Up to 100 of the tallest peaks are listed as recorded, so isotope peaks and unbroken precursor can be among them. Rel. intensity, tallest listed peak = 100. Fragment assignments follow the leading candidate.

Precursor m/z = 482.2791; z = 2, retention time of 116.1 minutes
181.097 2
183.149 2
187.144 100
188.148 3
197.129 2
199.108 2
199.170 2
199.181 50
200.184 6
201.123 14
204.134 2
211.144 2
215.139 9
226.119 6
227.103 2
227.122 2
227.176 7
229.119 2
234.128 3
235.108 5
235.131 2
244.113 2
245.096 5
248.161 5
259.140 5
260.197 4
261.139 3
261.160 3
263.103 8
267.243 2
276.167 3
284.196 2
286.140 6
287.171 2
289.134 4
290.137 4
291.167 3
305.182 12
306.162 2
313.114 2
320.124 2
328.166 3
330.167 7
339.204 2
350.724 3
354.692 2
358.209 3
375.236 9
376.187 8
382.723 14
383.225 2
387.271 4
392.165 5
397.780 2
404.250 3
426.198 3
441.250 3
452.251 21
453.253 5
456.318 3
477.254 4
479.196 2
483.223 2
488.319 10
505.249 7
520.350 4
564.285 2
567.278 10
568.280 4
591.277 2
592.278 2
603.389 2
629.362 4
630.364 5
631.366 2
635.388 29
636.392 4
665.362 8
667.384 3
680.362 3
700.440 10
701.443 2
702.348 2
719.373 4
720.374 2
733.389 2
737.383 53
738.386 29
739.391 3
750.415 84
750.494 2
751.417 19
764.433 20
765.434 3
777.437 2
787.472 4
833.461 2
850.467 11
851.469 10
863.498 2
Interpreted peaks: 737.383 (y7), 199.181 (a2), 738.386 (y7 13C), 452.251 (y4), 305.182 (y3), 850.467 (y8), 567.278 (y5), 851.469 (y8 13C), 376.187 (internal IDF), 227.176 (b2), 200.184 (a2 13C), 286.140 (internal GID), 248.161 (y2), 453.253 (y4 13C), 719.373 (y7-H2O), 568.280 (y5 13C), 739.391 (y7 13C2), 680.362 (y6), 320.124 (internal DFG), 287.171 (y3-H2O), 284.196 (b3), 720.374 (y7-H2O 13C)
Assignment: IIGIDFGTK
Match confidence: confident
Molecular formula: C45H74N10O13
Share of listed intensity explained: 33%
Bonds covered: 7 of 8
Protein match: Putative pre-16S rRNA nuclease (CT0082, Q8KG86)
Protein positions: 9-17
Taxon: Chlorobaculum tepidum

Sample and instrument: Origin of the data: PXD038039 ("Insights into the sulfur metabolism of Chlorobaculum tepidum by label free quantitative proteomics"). In terms of species, the sample is from Chlorobaculum tepidum TLS. The sample: material: whole cell lysate; time: 40 hours post incubation. Cleaved with trypsin. Dissociation method: HCD.